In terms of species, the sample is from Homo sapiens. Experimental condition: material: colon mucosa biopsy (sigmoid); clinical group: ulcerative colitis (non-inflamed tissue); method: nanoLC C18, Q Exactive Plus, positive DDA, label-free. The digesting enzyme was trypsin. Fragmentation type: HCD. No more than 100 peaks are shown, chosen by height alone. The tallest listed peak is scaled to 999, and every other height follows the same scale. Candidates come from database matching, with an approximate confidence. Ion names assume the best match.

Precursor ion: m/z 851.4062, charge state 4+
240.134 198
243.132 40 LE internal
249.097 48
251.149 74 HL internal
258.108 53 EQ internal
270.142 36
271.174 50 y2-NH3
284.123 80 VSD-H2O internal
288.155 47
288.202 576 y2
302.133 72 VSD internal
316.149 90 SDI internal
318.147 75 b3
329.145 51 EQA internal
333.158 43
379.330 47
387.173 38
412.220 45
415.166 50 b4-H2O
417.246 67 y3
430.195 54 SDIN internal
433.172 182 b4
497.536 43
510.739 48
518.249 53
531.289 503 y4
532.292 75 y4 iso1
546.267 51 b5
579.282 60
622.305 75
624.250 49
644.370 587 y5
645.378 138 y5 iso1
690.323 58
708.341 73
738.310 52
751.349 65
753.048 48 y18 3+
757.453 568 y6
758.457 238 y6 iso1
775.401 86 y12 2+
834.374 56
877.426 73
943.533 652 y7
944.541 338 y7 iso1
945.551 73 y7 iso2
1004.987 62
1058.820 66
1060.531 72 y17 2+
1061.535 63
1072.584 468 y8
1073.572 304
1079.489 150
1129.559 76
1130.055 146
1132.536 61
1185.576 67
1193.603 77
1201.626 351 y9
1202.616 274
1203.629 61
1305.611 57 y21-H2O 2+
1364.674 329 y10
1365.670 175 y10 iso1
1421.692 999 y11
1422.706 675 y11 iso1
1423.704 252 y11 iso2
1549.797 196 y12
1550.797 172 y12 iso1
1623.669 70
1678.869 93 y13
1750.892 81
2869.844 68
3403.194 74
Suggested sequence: MVSDINN[Deamidated]GWQHLEQAEKGYEEWLLNEIR
Match confidence: tentative
Could also be: MVSDIN[Deamidated]NGWQHLEQAEKGYEEWLLNEIR - speculative; MVSDINNGWQHLEQAEKGYEEWLLNEIR selected as M+1 - speculative; MVSDINNGWQ[Deamidated]HLEQAEKGYEEWLLNEIR - speculative
Protein: Alpha-actinin-4 (ACTN4, O43707) | Taxon: Homo sapiens | Neutral mass: 3401.596 Da